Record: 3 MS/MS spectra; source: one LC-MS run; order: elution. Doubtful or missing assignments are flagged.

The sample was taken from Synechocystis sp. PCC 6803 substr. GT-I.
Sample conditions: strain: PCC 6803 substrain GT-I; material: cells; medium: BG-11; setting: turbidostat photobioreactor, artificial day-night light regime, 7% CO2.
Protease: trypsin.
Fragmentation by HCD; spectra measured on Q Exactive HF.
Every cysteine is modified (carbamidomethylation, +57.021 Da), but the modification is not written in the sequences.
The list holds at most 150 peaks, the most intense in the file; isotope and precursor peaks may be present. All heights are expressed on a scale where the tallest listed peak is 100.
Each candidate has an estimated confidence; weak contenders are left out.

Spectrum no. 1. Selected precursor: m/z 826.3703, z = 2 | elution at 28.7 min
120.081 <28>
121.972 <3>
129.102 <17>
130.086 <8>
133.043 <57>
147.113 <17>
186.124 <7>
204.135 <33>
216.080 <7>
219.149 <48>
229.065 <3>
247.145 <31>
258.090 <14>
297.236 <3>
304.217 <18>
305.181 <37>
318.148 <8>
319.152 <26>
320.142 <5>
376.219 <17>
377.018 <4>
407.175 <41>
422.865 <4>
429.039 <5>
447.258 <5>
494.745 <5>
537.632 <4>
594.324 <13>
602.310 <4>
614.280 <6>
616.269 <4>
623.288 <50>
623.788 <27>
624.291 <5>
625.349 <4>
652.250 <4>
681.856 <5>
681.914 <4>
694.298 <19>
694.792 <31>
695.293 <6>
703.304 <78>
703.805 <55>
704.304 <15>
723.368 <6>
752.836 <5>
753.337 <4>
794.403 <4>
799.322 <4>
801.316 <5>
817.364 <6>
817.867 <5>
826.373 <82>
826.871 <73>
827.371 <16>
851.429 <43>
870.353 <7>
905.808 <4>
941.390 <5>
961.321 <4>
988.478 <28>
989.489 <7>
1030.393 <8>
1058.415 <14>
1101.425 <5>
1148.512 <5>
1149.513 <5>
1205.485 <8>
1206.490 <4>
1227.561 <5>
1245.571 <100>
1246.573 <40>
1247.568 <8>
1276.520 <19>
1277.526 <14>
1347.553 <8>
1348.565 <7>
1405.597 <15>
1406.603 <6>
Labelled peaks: none made
Interpretation: unidentified

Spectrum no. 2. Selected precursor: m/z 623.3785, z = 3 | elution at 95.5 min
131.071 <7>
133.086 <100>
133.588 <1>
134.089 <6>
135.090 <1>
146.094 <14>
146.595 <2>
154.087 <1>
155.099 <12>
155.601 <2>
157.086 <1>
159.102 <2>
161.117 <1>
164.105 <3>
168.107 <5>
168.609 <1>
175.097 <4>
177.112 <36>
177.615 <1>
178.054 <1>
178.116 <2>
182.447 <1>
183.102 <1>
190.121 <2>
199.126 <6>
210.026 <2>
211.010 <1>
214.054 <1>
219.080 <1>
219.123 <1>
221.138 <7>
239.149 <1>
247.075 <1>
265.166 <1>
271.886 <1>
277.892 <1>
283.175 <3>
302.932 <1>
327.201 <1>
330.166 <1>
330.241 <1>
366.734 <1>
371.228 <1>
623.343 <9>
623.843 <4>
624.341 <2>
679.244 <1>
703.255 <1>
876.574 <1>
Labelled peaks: none made
Interpretation: no peptide assigned

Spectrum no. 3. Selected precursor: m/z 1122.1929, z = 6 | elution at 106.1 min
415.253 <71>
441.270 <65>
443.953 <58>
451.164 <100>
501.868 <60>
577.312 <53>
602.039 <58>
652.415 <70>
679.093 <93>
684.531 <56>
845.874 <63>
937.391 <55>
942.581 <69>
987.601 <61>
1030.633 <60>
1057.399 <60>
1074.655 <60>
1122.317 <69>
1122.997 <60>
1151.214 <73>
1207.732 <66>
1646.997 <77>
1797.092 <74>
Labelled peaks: none made
Interpretation: not identified